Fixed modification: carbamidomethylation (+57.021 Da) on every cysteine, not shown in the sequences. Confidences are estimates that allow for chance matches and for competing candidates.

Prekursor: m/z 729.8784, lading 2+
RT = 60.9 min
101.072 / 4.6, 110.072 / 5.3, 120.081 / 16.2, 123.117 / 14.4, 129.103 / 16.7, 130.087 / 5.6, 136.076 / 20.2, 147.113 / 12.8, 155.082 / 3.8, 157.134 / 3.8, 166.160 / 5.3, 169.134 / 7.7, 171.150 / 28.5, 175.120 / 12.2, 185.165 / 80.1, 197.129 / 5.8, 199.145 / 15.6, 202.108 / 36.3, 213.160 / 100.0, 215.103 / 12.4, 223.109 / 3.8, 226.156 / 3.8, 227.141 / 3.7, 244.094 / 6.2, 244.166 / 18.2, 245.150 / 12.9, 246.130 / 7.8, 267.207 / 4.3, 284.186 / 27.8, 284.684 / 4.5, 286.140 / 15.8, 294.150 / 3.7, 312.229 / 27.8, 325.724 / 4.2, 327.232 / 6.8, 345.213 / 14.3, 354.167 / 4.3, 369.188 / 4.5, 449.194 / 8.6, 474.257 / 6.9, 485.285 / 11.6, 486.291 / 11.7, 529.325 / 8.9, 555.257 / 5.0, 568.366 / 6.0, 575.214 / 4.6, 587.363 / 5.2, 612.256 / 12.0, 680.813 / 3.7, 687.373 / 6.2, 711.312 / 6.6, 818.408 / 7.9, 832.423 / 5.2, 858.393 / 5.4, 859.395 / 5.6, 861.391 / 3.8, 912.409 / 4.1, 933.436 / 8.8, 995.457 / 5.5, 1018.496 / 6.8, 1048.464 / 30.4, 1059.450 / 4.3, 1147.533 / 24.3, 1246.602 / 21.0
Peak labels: -
Peptide call: unidentified
Precursor neutral mass: 1457.742 Da

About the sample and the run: Proteins were cut into peptides with trypsin. Acquired on Q Exactive HF-X with HCD.